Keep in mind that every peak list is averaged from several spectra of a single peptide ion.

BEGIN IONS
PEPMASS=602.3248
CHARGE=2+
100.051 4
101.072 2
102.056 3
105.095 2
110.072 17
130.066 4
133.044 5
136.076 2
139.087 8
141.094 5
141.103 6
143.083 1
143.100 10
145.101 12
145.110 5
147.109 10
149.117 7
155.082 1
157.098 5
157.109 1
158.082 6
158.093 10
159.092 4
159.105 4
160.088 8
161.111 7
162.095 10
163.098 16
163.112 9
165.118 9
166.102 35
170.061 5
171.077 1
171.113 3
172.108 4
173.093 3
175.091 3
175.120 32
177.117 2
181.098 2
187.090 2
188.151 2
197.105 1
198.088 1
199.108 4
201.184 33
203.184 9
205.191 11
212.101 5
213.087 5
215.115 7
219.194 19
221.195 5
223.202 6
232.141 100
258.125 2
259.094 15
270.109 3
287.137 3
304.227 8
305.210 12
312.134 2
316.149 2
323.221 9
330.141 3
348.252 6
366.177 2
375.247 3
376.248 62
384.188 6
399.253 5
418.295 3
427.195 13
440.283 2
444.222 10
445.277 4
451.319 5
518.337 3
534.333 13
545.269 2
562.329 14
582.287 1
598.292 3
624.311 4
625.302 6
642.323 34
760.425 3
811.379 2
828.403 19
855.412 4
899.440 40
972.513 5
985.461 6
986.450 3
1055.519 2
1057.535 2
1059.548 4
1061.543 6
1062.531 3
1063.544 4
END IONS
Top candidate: [+304.2054]-AWPTPDGR [near certain]
PTMs: an iTRAQ 8-plex tag on the N-terminus
Calculated monoisotopic mass: 1202.6351 Da
Backbone bonds with an ion: 6 of 7
Protein: Thymidylate synthase (thyA, P0A884)
Position in protein: 100-107
Organism: Escherichia coli
Stretches of unproven order: P5-D6
Identified fragments: y1+ +R = 175.120 | y2+ +G = 232.141 | y4+ +PD = 444.222 | y5+ +T = 545.269 | y6+ +P = 642.323 | y7+ +W = 828.403 | b1+ +[+304.2054]-A = 376.248 | b2+ +W = 562.329 | b4+ +PT = 760.425 | b6+ +PD = 972.513 | y1-H2O+ = 157.109 | y1-NH3+ = 158.093 | y2-NH3+ = 215.115 | y3-NH3+ = 330.141 | y4-NH3+ = 427.195 | y6-H2O+ = 624.311 | y6-NH3+ = 625.302 | y7-NH3+ = 811.379 | a1+ = 348.252 | a2+ = 534.333 | PT-CO internal = 171.113 | PT-H2O internal = 181.098 | PT internal = 199.108 | PD internal = 213.087 | PDG internal = 270.109 | W immonium = 159.092 | tag ion = 305.210

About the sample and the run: Sample: Escherichia coli. Precursor fragmentation: HCD.